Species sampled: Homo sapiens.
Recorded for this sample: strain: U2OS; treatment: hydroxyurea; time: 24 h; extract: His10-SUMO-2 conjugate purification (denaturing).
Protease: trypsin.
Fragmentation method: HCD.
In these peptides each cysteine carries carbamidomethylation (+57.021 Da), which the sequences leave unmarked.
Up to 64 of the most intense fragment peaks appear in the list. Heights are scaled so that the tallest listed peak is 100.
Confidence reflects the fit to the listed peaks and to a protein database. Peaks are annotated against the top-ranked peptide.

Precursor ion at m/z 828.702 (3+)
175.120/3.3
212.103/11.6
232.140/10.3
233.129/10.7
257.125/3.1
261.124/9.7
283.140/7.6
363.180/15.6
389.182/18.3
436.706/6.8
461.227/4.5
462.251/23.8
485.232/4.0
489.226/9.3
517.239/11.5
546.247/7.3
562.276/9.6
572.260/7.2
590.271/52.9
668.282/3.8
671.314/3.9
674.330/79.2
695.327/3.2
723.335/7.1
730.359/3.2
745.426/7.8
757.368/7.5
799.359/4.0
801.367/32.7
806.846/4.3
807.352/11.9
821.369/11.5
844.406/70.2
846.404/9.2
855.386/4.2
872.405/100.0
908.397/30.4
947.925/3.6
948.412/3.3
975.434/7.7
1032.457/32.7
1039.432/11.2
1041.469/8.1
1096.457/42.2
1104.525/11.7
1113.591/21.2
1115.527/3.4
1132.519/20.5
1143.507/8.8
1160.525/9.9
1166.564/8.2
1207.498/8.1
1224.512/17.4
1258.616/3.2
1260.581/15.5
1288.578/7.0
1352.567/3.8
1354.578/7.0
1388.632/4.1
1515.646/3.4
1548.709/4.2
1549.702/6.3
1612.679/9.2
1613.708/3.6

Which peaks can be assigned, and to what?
[(175.120, "y1"), (232.140, "y2"), (363.180, "y3"), (462.251, "y4"), (674.330, "y6"), (821.369, "y7"), (908.397, "y8"), (1039.432, "y9"), (1096.457, "y10"), (1224.512, "y11"), (1352.567, "y12"), (1515.646, "y13"), (1612.679, "y14"), (806.846, "y14++"), (947.925, "y17++"), (489.226, "b4"), (590.271, "b5"), (801.367, "b7"), (872.405, "b8"), (436.706, "b8++"), (485.232, "b9++"), (1132.519, "b10"), (1260.581, "b11"), (1388.632, "b12"), (723.335, "b13++"), (757.368, "y7-CH4SO"), (975.434, "y9-CH4SO"), (1032.457, "y10-CH4SO"), (1160.525, "y11-CH4SO"), (1207.498, "y11-NH3"), (1288.578, "y12-CH4SO"), (668.282, "y12-NH3++"), (572.260, "b5-H2O"), (855.386, "b8-NH3"), (461.227, "a4"), (562.276, "a5"), (844.406, "a8"), (1104.525, "a10"), (212.103, "int(PN)"), (233.129, "int(PY-CO)"), (257.125, "int(QQ)"), (261.124, "int(PY)"), (283.140, "int(PNA)"), (389.182, "int(PYQ)"), (517.239, "int(PYQQ)"), (671.314, "int(PNAPYQ)")]

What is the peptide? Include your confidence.
RNSMTPNAPYQQGMSM[Oxidation]PDVMGR
Certainty: 99%

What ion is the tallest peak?
For m/z 872.405, the assignment is b8: the first 8 residues (RNSMTPNA), charge 1+.

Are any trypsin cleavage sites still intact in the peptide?
Count: 1. Location: after R1.

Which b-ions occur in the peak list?
b4, b5, b7, b8, b9, b10, b11, b12 and b13.